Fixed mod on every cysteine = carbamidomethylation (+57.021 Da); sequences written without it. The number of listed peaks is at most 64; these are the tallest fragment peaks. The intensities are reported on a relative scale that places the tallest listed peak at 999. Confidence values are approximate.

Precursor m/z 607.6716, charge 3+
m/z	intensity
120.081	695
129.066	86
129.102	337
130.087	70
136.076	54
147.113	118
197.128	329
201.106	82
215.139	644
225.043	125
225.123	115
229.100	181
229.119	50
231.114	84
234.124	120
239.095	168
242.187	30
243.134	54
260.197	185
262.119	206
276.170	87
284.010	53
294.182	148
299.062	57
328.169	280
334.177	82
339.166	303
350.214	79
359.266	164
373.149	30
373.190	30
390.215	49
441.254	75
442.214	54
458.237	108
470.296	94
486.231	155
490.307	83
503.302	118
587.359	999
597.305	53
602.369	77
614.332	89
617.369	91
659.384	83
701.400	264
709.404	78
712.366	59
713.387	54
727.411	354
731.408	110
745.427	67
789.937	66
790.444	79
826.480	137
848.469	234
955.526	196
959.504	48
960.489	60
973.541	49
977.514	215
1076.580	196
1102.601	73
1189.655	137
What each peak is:
m/z 120.08: immonium F
m/z 129.10: y1-18
m/z 130.09: y1-17
m/z 147.11: y1
m/z 201.11: int. PM-28
m/z 215.14: a2
m/z 225.12: b2-18
m/z 229.10: int. PM
m/z 229.12: int. VE
m/z 231.11: int. MV
m/z 234.12: int. NF-28
m/z 242.19: y2-18
m/z 243.13: b2
m/z 260.20: y2
m/z 262.12: int. NF
m/z 276.17: int. FK
m/z 294.18: y5^2+
m/z 328.17: int. PMV
m/z 339.17: b3-18
m/z 359.27: y3
m/z 390.22: int. NFK
m/z 441.25: int. PMVL
m/z 442.21: int. NPMV
m/z 470.30: int. KIVE
m/z 486.23: b4-18
m/z 490.31: y4
m/z 587.36: y5
m/z 614.33: b5-18
m/z 659.38: y11^2+
m/z 701.40: y6
m/z 727.41: b6-18
m/z 745.43: b6
m/z 789.94: y13^2+
m/z 790.44: y13^2+ isotope
m/z 826.48: b7-18
m/z 848.47: y7
m/z 955.53: b8-18
m/z 959.50: y8-18
m/z 960.49: y8-17
m/z 973.54: b8
m/z 977.51: y8
m/z 1076.58: y9
m/z 1102.60: b9-18
m/z 1189.66: y10
Peptide candidates: {"EINFKIVEFNPMVLK": "confident, 99%"}
Modifications: none | Calculated mass: 1819.9906 Da | Share of listed intensity explained: 81% | Bond coverage: 12 of 14 | Protein match: Glycosyltransferase 8 domain-containing protein 2 (GLT8D2, Q9H1C3) | Protein's organism: Homo sapiens | Stretches of unproven order: E1-I2, N3-F4

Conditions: Sample: Homo sapiens. Cleavage enzyme: trypsin. Precursors were fragmented using HCD.